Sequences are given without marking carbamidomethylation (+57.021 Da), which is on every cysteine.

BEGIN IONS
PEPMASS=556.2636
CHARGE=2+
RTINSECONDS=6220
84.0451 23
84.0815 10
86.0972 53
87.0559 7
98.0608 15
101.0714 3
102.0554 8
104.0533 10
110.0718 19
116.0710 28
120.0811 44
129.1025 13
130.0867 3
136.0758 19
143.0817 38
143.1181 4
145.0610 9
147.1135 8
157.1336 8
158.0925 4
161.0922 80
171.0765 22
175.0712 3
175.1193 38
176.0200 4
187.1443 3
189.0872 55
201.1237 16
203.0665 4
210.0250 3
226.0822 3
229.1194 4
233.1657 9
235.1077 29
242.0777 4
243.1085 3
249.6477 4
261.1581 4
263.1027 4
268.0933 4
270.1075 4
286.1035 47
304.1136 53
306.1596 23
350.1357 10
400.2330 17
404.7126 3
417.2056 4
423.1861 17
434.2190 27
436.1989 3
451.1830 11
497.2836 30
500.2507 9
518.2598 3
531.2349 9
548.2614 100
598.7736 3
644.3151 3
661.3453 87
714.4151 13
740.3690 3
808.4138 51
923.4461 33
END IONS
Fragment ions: 175.1193 -> y1 +R, 306.1596 -> y2 +M, 434.2190 -> y3 +Q, 548.2614 -> y4 +N, 661.3453 -> y5 +L, 808.4138 -> y6 +F, 404.7126 -> y6^2, 923.4461 -> y7 +D, 189.0872 -> b2 +TS, 304.1136 -> b3 +D, 451.1830 -> b4 +F, 158.0925 -> y1-NH3, 531.2349 -> y4-NH3, 644.3151 -> y5-NH3, 171.0765 -> b2-H2O, 286.1035 -> b3-H2O, 161.0922 -> a2, 423.1861 -> a4, 175.0712 -> int(SD-CO), 203.0665 -> int(SD), 233.1657 -> int(FL-CO), 235.1077 -> int(DF-CO), 243.1085 -> int(NQ), 261.1581 -> int(FL), 263.1027 -> int(DF), 350.1357 -> int(SDF), 84.0451 -> imm. Q-NH3, 86.0972 -> imm. L/I, 87.0559 -> imm. N, 101.0714 -> imm. Q, 104.0533 -> imm. M, 120.0811 -> imm. F
Assignment: TSDFLNQMR
Certainty: very strong
Mods: none
Chemical formula: C46H74N14O16S
Precursor mass error: -0.1 ppm
Bonds covered: 7 of 8
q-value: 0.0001
Stretches of unproven order: T1-S2

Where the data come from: Conditions of this sample: organism: Helicobacter pylori. Digestion was done with trypsin.